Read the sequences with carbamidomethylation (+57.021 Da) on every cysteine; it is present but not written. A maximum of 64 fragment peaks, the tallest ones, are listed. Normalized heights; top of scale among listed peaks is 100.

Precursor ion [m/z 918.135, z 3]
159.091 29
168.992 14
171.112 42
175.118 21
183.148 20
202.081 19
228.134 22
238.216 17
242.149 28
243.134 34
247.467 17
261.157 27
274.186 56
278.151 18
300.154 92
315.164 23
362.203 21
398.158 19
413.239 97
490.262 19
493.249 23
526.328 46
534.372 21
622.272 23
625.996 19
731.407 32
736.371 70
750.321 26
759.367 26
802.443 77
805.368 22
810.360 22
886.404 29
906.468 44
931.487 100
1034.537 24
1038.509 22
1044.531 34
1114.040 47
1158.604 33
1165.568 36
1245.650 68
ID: GLELIPSENFTSLSVMQAVGSVMTNK
Confidence: 0.90
Competing matches: none close
Molecular formula: C119H198N30O40S2
Monoisotopic mass: 2751.3823 Da
Intensity explained: 41%
Precursor neutral mass: 2751.383 Da
Matched peaks: b(2)+ (171.112), int AVG (228.134), y(2)+ (261.157), b(3)+ (300.154), int AVGS (315.164), y(3)+ (362.203), b(4)+ (413.239), y(4)+ (493.249), b(5)+ (526.328), y(7)+ (736.371), y(9)+ (906.468), y(10)+ (1034.537), y(21)++ (1114.040), y(11)+ (1165.568)

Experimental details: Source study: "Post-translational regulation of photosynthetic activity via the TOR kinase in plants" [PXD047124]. Source species: Nicotiana benthamiana. Conditions of this sample: material: leaf. The protease used was trypsin. Acquired on Q Exactive with HCD.